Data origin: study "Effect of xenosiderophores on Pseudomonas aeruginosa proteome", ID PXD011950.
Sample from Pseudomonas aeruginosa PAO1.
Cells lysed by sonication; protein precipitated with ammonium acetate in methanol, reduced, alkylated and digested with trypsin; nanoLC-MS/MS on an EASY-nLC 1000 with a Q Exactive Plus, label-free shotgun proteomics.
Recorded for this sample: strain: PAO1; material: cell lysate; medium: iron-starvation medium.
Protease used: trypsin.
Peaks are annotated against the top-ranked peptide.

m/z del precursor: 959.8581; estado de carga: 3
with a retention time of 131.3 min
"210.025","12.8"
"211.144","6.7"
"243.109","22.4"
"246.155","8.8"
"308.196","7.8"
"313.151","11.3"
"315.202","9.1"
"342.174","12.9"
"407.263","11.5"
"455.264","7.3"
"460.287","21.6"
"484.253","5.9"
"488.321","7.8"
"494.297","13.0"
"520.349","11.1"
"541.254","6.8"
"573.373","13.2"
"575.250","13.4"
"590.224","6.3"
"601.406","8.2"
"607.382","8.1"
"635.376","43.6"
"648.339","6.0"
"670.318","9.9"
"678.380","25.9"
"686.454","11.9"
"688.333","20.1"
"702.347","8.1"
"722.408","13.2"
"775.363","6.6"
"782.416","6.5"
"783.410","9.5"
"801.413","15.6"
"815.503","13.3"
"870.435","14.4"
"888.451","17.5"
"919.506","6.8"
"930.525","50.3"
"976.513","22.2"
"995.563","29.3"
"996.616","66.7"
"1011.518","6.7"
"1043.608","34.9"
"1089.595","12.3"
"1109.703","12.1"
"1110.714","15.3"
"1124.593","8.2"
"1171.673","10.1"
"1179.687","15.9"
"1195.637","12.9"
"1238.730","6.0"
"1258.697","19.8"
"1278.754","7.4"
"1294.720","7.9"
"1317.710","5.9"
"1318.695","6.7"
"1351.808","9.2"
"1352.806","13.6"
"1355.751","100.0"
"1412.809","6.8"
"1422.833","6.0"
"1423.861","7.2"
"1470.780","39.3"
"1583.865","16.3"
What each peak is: 246.155 (y2+) | 460.287 (y4+) | 573.373 (y5+) | 686.454 (y6+) | 815.503 (y7+) | 930.525 (y8+) | 1043.608 (y9+) | 1171.673 (y10+) | 1258.697 (y11+) | 1355.751 (y12+) | 678.380 (y12++) | 1470.780 (y13+) | 1583.865 (y14+) | 995.563 (y18++) | 575.250 (b6+) | 688.333 (b7+) | 801.413 (b8+) | 888.451 (b9+) | 1195.637 (b12+) | 670.318 (b7-H2O+) | 783.410 (b8-H2O+) | 870.435 (b9-H2O+) | 211.144 (int PL) | 308.196 (int PPL) | 313.151 (int PSQ) | 407.263 (int PPLV) | 520.349 (int PPLVI) | 635.376 (int PPLVID)
Matches:
- AVGDTMIISPPLVIDPSQIDELITLAR (0.99)
Modifications: none
Chemical formula: C128H217N31O41S
Monoisotopic mass: 2876.5569 Da
Intensity explained: 60%
Bonds covered: 17 of 26
Protein's organism: Pseudomonas aeruginosa
Measured neutral mass: 2876.552 Da